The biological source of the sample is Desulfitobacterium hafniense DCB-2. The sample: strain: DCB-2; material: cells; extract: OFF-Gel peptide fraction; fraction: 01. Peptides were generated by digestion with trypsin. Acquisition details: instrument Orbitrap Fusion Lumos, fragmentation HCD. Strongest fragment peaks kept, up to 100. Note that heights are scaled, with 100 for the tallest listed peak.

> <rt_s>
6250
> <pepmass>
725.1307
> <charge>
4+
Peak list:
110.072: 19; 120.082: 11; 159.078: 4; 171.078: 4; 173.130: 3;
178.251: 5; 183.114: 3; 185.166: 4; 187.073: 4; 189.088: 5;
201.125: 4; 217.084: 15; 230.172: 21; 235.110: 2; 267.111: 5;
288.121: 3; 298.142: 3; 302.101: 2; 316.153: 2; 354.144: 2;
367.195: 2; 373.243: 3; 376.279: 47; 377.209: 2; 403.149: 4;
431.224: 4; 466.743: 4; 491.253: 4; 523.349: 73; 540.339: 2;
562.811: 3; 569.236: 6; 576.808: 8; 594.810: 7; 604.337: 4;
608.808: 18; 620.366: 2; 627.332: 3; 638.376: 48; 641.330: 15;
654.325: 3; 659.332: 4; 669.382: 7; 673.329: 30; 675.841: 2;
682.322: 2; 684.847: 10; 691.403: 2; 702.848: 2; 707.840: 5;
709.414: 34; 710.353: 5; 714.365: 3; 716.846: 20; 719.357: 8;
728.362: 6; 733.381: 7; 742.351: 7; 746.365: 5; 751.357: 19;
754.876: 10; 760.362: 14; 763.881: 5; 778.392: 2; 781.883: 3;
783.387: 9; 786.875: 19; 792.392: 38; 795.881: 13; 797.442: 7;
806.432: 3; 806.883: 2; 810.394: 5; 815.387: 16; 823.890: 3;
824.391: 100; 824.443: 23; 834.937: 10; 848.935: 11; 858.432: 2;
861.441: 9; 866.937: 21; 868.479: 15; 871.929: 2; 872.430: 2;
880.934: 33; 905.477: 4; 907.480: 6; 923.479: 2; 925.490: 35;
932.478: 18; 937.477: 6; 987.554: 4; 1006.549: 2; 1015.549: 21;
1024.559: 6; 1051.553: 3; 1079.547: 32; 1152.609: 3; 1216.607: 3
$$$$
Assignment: (tmt)-M(ox)NLEQAFHESSAGLLVTDADFK(tmt), 99%
Modifications: a TMT 6/10/11-plex tag on the N-terminus, oxidation on M1 and a TMT 6/10/11-plex tag on K22 | Calculated mass: 2896.4683 Da | Matched intensity: 76% | Bond coverage: 21 of 21 | Source protein: PAS domain-containing protein (Dhaf_2274, B8FSU4) | Organism: Desulfitobacterium hafniense
Fragment ions: 110.07 (Imm-H), 120.08 (Imm-F), 159.08 (internal SA), 173.13 (internal VT-CO), 183.11 (internal VT-H2O), 187.07 (internal DA), 189.09 (internal ES-CO), 201.13 (internal VT), 217.08 (internal ES), 230.17 (cleaved tag), 267.11 (internal HE), 288.12 (internal TDA), 298.14 (internal VTD-H2O), 302.10 (internal DAD), 316.15 (internal VTD), 354.14 (internal HES), 376.28 (y1), 377.21 (b1), 403.15 (internal TDAD), 491.25 (b2), 523.35 (y2), 540.34 (b3-CH4SO), 604.34 (b3), 608.81 (b8^2), 620.37 (y3-H2O), 638.38 (y3), 669.38 (b4-CH4SO), 673.33 (b9^2), 691.40 (y4-H2O), 707.84 (b10-H2O^2), 709.41 (y4), 716.85 (b10^2), 733.38 (b4), 751.36 (b11-H2O^2), 760.36 (b11^2), 786.88 (b12-H2O^2), 795.88 (b12^2), 797.44 (b5-CH4SO), 806.43 (y5-H2O), 815.39 (b13-H2O^2), 824.39 (b13^2), 824.44 (y5), 861.44 (b5), 868.48 (b6-CH4SO), 871.93 (b14-H2O^2), 872.43 (b14-NH3^2), 880.93 (b14^2), 907.48 (y6-H2O), 925.49 (y6), 932.48 (b6), 937.48 (b15^2), 1006.55 (y7-H2O), 1015.55 (b7-CH4SO), 1024.56 (y7), 1051.55 (a7), 1079.55 (b7), 1152.61 (b8-CH4SO), 1216.61 (b8)